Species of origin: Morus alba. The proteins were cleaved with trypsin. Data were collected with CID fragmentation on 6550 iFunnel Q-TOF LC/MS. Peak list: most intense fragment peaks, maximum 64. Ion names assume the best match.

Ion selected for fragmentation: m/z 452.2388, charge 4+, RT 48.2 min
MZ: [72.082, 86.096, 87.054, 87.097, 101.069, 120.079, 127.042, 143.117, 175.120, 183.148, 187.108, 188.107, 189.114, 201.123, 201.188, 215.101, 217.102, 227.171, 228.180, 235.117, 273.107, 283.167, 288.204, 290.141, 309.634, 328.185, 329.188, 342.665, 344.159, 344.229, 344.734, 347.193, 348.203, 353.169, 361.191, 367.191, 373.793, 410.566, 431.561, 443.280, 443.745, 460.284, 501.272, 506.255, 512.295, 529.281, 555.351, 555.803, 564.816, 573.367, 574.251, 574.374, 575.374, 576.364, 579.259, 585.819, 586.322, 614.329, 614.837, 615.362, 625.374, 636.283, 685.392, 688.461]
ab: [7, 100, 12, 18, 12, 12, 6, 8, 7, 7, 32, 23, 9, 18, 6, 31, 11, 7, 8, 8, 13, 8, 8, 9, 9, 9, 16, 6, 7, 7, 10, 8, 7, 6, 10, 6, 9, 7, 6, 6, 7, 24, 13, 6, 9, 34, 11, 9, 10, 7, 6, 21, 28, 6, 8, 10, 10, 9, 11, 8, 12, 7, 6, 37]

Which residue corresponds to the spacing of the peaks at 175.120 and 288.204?
The match is leucine or isoleucine (L/I): gap 113.084, residue mass 113.084.

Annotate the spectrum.
immonium L/I = 86.096, immonium N = 87.054, a2 = 101.069, immonium F = 120.079, y1 = 175.120, b5-H2O^2+ = 217.102, y2 = 288.204, b6^2+ = 290.141, y7^2+ = 443.745, y4 = 512.295, y9^2+ = 529.281, b6 = 579.259, y10^2+ = 585.819, y10^2+ 13C = 586.322, y11^2+ = 614.329, y5 = 625.374, b7 = 636.283

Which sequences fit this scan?
GAHQGQGLGNNFLSHIR
How sure: 0.90
Competing matches: -

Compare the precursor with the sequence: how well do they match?
Compared with the calculated m/z (452.2343), the error amounts to +9.9 ppm.

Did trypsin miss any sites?
No.